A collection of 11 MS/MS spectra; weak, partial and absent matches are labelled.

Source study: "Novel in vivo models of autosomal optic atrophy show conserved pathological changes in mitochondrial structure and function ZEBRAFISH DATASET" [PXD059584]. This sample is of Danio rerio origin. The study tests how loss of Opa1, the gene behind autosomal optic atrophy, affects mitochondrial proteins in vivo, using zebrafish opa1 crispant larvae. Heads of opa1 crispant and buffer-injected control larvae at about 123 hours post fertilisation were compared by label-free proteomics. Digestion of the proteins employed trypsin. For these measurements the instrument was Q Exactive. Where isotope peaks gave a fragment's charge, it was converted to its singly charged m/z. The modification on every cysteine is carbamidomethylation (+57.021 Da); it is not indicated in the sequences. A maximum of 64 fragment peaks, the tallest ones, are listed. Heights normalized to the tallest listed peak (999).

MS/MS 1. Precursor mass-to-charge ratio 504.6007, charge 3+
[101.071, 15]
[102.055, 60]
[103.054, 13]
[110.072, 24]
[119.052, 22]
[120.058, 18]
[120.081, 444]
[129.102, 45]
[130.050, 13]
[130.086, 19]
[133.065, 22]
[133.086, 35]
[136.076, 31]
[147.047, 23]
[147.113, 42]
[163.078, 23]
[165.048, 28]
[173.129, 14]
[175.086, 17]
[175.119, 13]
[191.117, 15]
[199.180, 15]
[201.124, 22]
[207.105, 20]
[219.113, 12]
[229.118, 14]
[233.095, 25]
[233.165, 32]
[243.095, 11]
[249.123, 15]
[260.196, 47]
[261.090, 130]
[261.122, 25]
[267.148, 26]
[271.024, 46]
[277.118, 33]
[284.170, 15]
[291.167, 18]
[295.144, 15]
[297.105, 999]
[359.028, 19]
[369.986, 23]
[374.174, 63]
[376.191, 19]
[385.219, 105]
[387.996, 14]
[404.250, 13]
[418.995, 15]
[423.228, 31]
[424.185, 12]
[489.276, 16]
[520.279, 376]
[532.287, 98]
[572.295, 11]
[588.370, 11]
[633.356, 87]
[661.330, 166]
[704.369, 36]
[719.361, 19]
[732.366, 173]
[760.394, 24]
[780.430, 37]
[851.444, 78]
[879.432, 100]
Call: none found

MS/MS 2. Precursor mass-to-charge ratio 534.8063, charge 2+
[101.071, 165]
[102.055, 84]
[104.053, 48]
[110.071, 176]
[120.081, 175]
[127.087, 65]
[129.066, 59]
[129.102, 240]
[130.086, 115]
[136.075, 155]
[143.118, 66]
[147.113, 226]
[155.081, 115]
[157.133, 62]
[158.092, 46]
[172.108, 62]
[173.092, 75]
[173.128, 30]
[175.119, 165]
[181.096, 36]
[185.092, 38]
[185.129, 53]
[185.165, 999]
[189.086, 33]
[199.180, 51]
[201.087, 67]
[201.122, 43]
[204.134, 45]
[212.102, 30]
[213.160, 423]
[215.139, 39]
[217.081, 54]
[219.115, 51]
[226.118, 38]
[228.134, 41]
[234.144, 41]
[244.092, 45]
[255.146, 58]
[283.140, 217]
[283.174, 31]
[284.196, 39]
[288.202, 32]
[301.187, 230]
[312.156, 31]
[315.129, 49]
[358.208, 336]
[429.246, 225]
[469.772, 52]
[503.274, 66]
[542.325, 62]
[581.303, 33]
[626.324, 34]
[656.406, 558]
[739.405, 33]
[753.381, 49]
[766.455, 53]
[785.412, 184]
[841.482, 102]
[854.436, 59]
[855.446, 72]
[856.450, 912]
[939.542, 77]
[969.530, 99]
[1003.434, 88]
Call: no reliable match

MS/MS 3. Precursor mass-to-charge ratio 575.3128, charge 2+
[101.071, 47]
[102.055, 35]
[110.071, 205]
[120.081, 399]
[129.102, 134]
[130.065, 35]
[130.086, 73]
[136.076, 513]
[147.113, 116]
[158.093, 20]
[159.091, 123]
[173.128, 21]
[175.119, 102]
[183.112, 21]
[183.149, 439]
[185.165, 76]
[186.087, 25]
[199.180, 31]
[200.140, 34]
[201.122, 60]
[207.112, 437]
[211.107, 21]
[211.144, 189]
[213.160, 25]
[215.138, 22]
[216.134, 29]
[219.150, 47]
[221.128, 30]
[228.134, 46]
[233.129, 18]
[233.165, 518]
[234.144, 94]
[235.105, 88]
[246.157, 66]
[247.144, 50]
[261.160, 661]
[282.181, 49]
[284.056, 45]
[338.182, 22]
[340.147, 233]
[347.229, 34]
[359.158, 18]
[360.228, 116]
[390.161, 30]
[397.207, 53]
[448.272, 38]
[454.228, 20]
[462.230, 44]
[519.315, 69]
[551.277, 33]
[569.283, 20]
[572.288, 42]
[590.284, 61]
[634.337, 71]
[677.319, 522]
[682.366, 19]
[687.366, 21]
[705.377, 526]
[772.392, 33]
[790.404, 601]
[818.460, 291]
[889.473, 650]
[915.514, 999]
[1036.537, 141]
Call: IFVISQSEAR
Conf.: highly likely, 90%
Modifications: none
Formula: C51H84N14O16
Organism: Danio rerio
Labelled peaks:
| m/z | ion |
|---|---|
| 101.07 | Q immonium |
| 102.06 | E immonium |
| 120.08 | F immonium |
| 158.09 | y1-NH3 |
| 173.13 | int(IS-CO) |
| 175.12 | y1 |
| 183.11 | int(IS-H2O) |
| 185.17 | int(VI-CO) |
| 201.12 | int(IS) |
| 213.16 | int(VI) |
| 219.15 | int(FV-CO) |
| 233.17 | a2 |
| 246.16 | y2 |
| 247.14 | int(FV) |
| 261.16 | b2 |
| 360.23 | b3 |
| 462.23 | y4 |
| 590.28 | y5 |
| 677.32 | y6 |
| 772.39 | y7-H2O |
| 790.40 | y7 |
| 889.47 | y8 |
| 1036.54 | y9 |

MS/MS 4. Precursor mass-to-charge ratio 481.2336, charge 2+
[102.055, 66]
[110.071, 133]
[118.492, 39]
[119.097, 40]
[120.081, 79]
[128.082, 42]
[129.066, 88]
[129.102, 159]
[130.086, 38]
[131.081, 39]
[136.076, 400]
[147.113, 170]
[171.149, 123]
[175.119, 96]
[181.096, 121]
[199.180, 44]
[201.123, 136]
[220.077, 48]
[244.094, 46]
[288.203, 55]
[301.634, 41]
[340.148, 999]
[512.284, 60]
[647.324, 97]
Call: no reliable match

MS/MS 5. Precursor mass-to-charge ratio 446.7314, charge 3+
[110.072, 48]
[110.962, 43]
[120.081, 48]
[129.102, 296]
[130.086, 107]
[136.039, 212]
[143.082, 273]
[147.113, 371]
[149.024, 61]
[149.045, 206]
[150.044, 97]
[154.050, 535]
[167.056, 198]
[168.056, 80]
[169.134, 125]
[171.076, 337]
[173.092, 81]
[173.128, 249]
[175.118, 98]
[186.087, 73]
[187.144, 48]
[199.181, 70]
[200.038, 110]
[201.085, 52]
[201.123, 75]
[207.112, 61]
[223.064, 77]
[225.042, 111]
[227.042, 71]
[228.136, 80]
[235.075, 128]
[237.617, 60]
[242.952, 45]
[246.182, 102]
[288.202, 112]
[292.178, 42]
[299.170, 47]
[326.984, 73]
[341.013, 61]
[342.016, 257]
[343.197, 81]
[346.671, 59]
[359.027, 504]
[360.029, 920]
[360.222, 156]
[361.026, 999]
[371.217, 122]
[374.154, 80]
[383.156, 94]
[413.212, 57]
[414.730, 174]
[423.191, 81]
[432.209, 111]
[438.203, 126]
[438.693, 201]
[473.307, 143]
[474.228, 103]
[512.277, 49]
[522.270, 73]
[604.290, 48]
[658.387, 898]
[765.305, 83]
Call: no confident match

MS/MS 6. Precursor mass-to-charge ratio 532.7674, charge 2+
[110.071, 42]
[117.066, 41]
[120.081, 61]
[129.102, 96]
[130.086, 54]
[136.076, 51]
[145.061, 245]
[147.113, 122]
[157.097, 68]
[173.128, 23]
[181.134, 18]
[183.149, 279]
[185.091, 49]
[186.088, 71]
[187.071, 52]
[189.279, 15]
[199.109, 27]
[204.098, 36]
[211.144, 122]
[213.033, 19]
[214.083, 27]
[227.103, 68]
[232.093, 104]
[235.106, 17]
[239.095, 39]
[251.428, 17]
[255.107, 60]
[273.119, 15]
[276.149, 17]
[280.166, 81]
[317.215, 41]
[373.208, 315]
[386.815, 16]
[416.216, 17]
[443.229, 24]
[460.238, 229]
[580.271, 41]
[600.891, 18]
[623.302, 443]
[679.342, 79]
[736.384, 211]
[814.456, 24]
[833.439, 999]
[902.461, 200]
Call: not identified

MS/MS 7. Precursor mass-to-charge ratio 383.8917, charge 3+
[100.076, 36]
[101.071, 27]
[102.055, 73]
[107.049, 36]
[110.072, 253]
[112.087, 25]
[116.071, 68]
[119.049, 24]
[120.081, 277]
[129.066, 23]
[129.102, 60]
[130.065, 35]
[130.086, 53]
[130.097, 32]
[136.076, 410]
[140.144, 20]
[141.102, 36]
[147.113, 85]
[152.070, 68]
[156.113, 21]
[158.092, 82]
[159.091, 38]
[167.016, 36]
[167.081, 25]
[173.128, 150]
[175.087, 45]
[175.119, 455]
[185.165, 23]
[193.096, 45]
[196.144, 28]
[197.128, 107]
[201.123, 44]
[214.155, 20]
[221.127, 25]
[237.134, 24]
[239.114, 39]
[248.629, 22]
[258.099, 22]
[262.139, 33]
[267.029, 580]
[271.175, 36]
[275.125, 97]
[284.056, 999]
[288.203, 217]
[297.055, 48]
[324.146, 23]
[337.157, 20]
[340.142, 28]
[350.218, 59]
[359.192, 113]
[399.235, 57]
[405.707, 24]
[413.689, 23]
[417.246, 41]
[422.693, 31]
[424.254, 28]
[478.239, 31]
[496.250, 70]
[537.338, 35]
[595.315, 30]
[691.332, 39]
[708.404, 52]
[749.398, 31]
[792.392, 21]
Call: QLSILVHPDK
Conf.: highly likely, 95%
Modifications: none
Formula: C52H88N14O15
Organism: Danio rerio
Labelled peaks:
| m/z | ion |
|---|---|
| 101.07 | a1 |
| 110.07 | H immonium |
| 129.10 | y1-H2O |
| 130.09 | y1-NH3 |
| 147.11 | y1 |
| 214.16 | a2 |
| 248.63 | y4++ |
| 262.14 | y2 |
| 359.19 | y3 |
| 424.25 | b4-H2O |
| 478.24 | y4-H2O |
| 496.25 | y4 |
| 537.34 | b5-H2O |
| 595.32 | y5 |
| 708.40 | y6 |

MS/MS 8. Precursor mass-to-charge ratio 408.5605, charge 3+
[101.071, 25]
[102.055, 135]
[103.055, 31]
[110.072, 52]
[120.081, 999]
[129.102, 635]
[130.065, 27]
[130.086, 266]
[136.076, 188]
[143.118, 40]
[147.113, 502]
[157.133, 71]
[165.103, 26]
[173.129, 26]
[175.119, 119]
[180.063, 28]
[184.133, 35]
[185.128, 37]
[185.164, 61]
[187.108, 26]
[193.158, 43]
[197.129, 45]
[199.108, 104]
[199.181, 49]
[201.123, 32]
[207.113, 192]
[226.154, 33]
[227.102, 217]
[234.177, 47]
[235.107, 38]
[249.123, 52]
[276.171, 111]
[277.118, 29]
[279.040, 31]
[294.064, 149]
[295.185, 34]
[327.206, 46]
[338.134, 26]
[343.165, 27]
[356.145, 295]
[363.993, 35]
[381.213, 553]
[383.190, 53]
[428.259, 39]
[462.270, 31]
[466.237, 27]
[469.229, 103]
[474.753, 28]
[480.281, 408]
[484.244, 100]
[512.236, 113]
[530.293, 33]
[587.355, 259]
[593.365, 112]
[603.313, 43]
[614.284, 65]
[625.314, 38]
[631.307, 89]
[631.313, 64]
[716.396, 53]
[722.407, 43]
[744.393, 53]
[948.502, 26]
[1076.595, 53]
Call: no reliable match

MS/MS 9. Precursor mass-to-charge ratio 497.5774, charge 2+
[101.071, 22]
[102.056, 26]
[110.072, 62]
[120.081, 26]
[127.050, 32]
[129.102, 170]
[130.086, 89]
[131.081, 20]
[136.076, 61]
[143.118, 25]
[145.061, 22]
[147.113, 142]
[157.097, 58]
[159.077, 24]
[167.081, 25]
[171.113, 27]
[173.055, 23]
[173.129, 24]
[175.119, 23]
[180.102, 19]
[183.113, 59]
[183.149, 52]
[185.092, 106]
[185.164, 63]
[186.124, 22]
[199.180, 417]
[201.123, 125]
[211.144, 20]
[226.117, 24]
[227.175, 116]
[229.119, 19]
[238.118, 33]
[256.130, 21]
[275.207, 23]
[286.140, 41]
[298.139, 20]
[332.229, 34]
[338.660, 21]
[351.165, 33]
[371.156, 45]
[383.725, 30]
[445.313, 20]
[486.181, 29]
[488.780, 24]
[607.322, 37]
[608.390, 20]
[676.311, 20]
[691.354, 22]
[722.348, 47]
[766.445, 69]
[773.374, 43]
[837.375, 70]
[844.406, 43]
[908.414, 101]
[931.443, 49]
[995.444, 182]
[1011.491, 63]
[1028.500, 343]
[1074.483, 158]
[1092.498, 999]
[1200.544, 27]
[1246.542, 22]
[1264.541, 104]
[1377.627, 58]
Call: unassigned

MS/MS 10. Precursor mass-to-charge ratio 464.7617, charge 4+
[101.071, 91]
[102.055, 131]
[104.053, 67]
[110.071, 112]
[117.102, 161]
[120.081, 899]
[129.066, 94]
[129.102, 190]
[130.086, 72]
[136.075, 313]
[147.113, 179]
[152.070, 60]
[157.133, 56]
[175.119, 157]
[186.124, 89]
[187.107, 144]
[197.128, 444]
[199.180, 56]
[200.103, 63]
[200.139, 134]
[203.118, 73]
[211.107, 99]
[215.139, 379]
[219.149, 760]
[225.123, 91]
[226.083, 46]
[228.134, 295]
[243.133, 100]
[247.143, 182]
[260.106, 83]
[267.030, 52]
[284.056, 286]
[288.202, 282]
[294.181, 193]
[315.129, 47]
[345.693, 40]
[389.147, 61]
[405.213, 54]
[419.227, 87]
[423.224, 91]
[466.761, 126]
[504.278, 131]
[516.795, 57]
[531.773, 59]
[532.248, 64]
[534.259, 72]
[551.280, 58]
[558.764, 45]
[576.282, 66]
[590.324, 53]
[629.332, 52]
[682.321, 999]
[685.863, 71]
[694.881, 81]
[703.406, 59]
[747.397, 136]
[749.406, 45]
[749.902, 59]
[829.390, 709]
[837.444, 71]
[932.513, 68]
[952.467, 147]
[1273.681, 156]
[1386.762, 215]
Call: unidentified

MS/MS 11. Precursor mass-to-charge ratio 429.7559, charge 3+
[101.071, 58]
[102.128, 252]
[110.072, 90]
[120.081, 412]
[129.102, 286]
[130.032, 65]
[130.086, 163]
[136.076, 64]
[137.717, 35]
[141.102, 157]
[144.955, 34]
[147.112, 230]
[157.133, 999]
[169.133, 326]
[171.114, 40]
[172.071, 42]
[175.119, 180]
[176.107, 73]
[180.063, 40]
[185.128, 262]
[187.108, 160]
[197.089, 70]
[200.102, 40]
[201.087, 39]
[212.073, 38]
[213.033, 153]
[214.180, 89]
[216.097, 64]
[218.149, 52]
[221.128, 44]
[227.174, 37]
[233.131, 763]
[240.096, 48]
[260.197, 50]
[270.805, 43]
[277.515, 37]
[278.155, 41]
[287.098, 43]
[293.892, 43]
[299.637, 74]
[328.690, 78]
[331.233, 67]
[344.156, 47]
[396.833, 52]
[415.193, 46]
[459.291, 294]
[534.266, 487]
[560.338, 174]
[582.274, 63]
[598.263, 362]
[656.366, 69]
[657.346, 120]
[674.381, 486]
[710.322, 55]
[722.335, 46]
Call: none found